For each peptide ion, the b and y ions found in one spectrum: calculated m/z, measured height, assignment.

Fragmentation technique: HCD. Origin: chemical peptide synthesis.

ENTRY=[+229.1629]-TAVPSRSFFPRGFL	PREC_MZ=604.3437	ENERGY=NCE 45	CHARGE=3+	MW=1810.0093
132.102(120) = y1 / 279.170(50) = y2
331.218(270) = b1 / 402.255(1000) = b2
421.258(100) = b6++ / 464.774(90) = b7++
492.293(30) = y4 / 501.323(960) = b3
538.309(160) = b8++ / 589.346(240) = y5
607.327(20) = y10++ / 611.843(170) = b9++
655.854(30) = y11++ / 660.369(30) = b10++
685.408(40) = b5 / 736.414(120) = y6
740.907(20) = y13++ / 883.482(90) = y7
970.515(170) = y8

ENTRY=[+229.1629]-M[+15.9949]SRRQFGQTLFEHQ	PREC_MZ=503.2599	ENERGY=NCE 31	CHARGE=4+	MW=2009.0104
147.076(536) = y1 / 284.135(143) = y2
370.201(24) = b7+++ / 412.887(12) = b8+++
413.178(12) = y3 / 446.570(36) = b9+++
484.264(131) = b10+++ / 516.267(24) = y12+++
533.287(190) = b11+++ / 554.798(24) = b7++
560.246(107) = y4 / 576.301(1000) = b12+++
621.988(345) = b13+++ / 669.351(24) = b9++
673.330(24) = y5 / 725.893(48) = b10++
774.378(24) = y6 / 799.427(60) = b11++
863.948(381) = b12++

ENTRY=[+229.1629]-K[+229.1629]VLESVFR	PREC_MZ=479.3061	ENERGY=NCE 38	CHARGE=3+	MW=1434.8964
175.119(660) = y1 / 294.218(290) = b1++
322.187(60) = y2 / 343.752(230) = b2++
400.294(210) = b3++ / 421.256(40) = y3
464.815(580) = b4++ / 508.331(1000) = b5++
557.865(360) = b6++ / 587.428(30) = b1
631.400(150) = b7++ / 637.330(150) = y5
686.497(10) = b2 / 750.414(150) = y6
849.483(120) = y7 / 928.623(20) = b4
1015.655(30) = b5

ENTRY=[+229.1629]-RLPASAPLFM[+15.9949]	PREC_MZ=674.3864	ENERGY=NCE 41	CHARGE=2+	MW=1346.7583
166.053(1000) = y1 / 313.122(480) = y2
377.742(260) = b5++ / 386.271(370) = b1
413.261(380) = b6++ / 461.787(690) = b7++
499.355(110) = b2 / 518.329(250) = b8++
523.258(60) = y4 / 591.863(40) = b9++
667.445(60) = b4 / 754.477(310) = b5
825.514(620) = b6 / 922.567(80) = b7
1035.651(110) = b8

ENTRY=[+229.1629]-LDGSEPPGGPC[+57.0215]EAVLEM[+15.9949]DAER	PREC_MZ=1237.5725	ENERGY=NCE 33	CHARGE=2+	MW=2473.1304
175.119(130) = y1 / 304.162(10) = y2
343.254(120) = b1 / 375.199(290) = y3
458.281(480) = b2 / 490.226(40) = y4
515.303(60) = b3 / 602.335(160) = b4
637.261(50) = y5 / 731.377(1000) = b5
766.304(40) = y6 / 823.861(20) = y15++
828.430(120) = b6 / 872.387(180) = y16++
879.388(40) = y7 / 925.483(10) = b7
978.456(30) = y8 / 982.504(50) = b8
1039.526(60) = b9 / 1049.493(30) = y9
1425.652(20) = b12 / 1435.619(20) = y12
1496.689(20) = b13 / 1549.662(10) = y14
1595.757(20) = b14 / 1646.715(10) = y15
1708.841(10) = b15 / 1743.768(70) = y16

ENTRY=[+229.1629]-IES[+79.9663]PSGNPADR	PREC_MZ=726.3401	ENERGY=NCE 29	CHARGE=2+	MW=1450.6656
175.119(530) = y1 / 290.146(40) = y2
343.254(210) = b1 / 458.236(230) = y4
472.297(240) = b2 / 572.279(50) = y5
629.300(120) = y6 / 639.295(60) = b3
716.332(30) = y7 / 813.385(1000) = y8
980.383(30) = y9 / 994.444(130) = b7
1109.426(10) = y10 / 1162.534(20) = b9
1277.561(100) = b10

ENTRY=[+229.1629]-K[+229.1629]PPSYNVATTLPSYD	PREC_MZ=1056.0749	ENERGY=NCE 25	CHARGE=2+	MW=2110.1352
297.108(93) = y2 / 384.140(31) = y3
481.193(1000) = y4 / 587.428(299) = b1
594.277(144) = y5 / 622.874(103) = b7++
658.392(175) = b8++ / 695.325(21) = y6
708.916(237) = b9++ / 759.440(619) = b10++
796.372(21) = y7 / 815.982(825) = b11++
864.508(31) = b12++ / 867.409(21) = y8
868.566(10) = b4 / 908.024(82) = b13++
989.556(52) = b14++ / 1031.629(21) = b5
1145.672(21) = b6 / 1244.740(52) = b7
1315.777(62) = b8 / 1416.825(52) = b9
1517.873(52) = b10 / 1524.722(41) = y14
1630.957(206) = b11

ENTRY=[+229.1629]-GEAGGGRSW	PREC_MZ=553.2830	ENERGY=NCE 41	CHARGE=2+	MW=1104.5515
205.097(580) = y1 / 287.192(240) = b1
292.129(480) = y2 / 407.722(660) = b7++
416.234(750) = b2 / 451.238(210) = b8++
487.271(440) = b3 / 505.252(40) = y4
544.293(780) = b4 / 562.273(50) = y5
601.314(710) = b5 / 619.295(240) = y6
658.336(790) = b6 / 690.332(1000) = y7
819.374(170) = y8

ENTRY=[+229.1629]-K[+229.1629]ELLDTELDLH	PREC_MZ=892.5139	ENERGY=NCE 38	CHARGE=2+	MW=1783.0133
156.077(1000) = y1 / 269.161(180) = y2
384.188(60) = y3 / 497.272(30) = y4
529.337(300) = b5++ / 579.860(70) = b6++
587.428(100) = b1 / 644.382(170) = b7++
700.924(40) = b8++ / 716.471(120) = b2
727.362(10) = y6 / 758.437(360) = b9++
814.979(20) = b10++ / 829.555(80) = b3
842.389(10) = y7 / 942.639(60) = b4
1057.666(170) = b5 / 1158.714(30) = b6
1287.756(60) = b7 / 1400.840(20) = b8
1515.867(100) = b9

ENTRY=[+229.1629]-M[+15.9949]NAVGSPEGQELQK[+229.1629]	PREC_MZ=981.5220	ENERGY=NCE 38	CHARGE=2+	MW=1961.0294
376.276(1000) = y1 / 377.206(180) = b1
491.249(140) = b2 / 504.334(660) = y2
562.286(310) = b3 / 579.322(40) = y8++
617.418(540) = y3 / 661.354(180) = b4
718.376(80) = b5 / 746.461(250) = y4
805.408(140) = b6 / 874.520(80) = y5
931.541(420) = y6 / 1031.503(30) = b8
1060.584(50) = y7 / 1157.636(550) = y8
1244.668(120) = y9 / 1301.690(340) = y10
1345.625(20) = b11 / 1400.758(90) = y11
1471.795(40) = y12 / 1585.838(50) = y13

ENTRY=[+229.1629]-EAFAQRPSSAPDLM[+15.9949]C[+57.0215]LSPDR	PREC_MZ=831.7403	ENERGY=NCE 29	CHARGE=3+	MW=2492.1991
175.119(858) = y1 / 359.213(222) = b1
387.199(162) = y3 / 430.250(162) = b2
466.761(535) = b6++ / 474.231(91) = y4
577.318(252) = b3 / 587.315(71) = y5
602.320(81) = b9++ / 637.838(111) = b10++
648.355(263) = b4 / 743.878(1000) = b12++
747.345(101) = y6 / 776.414(162) = b5
800.420(354) = b13++ / 873.938(51) = b14++
932.515(51) = b6 / 1007.465(182) = y8
1010.495(71) = b16++ / 1068.004(71) = y19++
1160.051(162) = b19++ / 1219.545(111) = y10
1561.698(71) = y14

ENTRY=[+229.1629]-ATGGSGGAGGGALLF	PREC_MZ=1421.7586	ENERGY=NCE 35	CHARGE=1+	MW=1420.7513
279.170(40) = y2 / 301.207(750) = b1
402.255(510) = b2 / 459.276(340) = b3
516.298(440) = b4 / 603.330(470) = b5
660.351(380) = b6 / 717.373(800) = b7
788.410(560) = b8 / 845.431(390) = b9
902.453(380) = b10 / 959.474(880) = b11
1030.511(1000) = b12 / 1143.596(380) = b13
1256.680(130) = b14